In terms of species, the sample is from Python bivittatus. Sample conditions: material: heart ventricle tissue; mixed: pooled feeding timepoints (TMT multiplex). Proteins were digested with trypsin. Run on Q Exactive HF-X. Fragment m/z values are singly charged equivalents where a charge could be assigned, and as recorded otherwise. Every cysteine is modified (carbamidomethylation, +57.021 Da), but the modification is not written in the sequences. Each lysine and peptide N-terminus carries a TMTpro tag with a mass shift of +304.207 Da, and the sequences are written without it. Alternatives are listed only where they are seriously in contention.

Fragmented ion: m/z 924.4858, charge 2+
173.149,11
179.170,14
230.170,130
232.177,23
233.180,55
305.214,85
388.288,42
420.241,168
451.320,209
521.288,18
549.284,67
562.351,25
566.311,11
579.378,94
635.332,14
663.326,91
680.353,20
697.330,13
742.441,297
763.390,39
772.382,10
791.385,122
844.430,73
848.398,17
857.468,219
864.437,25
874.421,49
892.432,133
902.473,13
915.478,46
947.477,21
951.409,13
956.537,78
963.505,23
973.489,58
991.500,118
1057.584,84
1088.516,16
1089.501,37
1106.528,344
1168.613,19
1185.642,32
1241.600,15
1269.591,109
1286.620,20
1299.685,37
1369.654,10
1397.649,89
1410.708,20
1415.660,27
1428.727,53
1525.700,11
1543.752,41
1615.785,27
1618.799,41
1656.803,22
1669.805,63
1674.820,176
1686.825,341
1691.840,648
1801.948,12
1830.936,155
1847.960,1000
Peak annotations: {"y1 +K": 451.320, "y2 +Q": 579.378, "y3 +Y": 742.441, "y4 +D": 857.468, "y5 +V": 956.537, "y6 +T": 1057.584, "y7 +Q": 1185.642, "y8 +N": 1299.685, "y9 +E": 1428.727, "b1 +D": 420.241, "b2 +E": 549.284, "b3 +N": 663.326, "b4 +Q": 791.385, "b5 +T": 892.432, "b6 +V": 991.500, "b7 +D": 1106.528, "b8 +Y": 1269.591, "b9 +Q": 1397.649, "y2-NH3": 562.351, "y7-NH3": 1168.613, "y9-H2O": 1410.708, "b5-H2O": 874.421, "b6-H2O": 973.489, "b7-H2O": 1088.516, "b7-NH3": 1089.501, "a2": 521.288, "a3": 635.332, "a4": 763.390, "a5": 864.437, "a6": 963.505, "a8": 1241.600, "a9": 1369.654, "p-H2O++": 915.478, "p": 1847.960, "intact tag": 305.214}
Call: DENQTVDYQK, probability 0.99
PTMs: only the fixed ones
Calculated monoisotopic mass: 1846.9558 Da
Error: +0.7 ppm
Intensity explained: 65%
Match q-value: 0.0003
Species: Python bivittatus
Neutral mass: 1846.957 Da